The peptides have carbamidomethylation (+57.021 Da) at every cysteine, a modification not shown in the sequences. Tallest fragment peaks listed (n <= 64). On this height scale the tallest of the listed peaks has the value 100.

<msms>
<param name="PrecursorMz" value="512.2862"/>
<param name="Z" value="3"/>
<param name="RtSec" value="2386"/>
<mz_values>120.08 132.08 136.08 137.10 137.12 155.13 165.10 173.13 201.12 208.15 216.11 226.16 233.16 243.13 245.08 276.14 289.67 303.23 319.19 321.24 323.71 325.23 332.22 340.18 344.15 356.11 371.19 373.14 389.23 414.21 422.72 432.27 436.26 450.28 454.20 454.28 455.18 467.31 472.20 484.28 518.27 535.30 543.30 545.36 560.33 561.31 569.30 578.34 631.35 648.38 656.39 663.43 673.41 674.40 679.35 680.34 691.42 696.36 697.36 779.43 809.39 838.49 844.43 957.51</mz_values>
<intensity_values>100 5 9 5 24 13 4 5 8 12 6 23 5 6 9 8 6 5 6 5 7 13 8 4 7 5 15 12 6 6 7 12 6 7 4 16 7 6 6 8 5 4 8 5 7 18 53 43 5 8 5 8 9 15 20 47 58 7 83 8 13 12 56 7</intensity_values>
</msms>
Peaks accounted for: immonium F 120.08 | y1-H2O 137.12 | y1 155.13 | b2 208.15 | y2 226.16 | internal LE 243.13 | internal DE 245.08 | internal FQ 276.14 | b5^2 289.67 | b3-H2O 303.23 | b3 321.24 | y3 325.23 | y6-H2O^2 340.18 | internal DEV 344.15 | internal LEQ 371.19 | internal QDE 373.14 | y7-NH3^2 414.21 | y7^2 422.72 | b4-H2O 432.27 | y4-H2O 436.26 | b4 450.28 | y4 454.28 | internal QDEV 472.20 | internal LEQL 484.28 | b5-H2O 560.33 | b5-NH3 561.31 | y5 569.30 | b5 578.34 | a6 663.43 | b6-H2O 673.41 | b6-NH3 674.40 | y6-H2O 679.35 | y6-NH3 680.34 | b6 691.42 | y6 697.36 | b7 838.49 | y7 844.43 | y8 957.51
Top candidate: AK[Label:13C(6)15N(2)]LEQLFQDEVAK[Label:13C(6)15N(2)] (confidence 99%)
Precursor mass error: -0.4 ppm
Intensity explained: 82%
Bond coverage: 11 of 12
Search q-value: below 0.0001
Organism: Homo sapiens
Order not shown by the fragments: A1-K2

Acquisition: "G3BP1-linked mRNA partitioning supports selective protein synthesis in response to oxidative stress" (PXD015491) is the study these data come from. The sample was prepared from Homo sapiens. Sample details: strain: PC-3; material: cells; extract: streptavidin pull-down of APEX-biotinylated proteins; silac mix: light empty-vector APEX control and heavy APEX-G3BP1. The proteins were cleaved with trypsin. Recorded with HCD fragmentation (instrument: Orbitrap Fusion Lumos).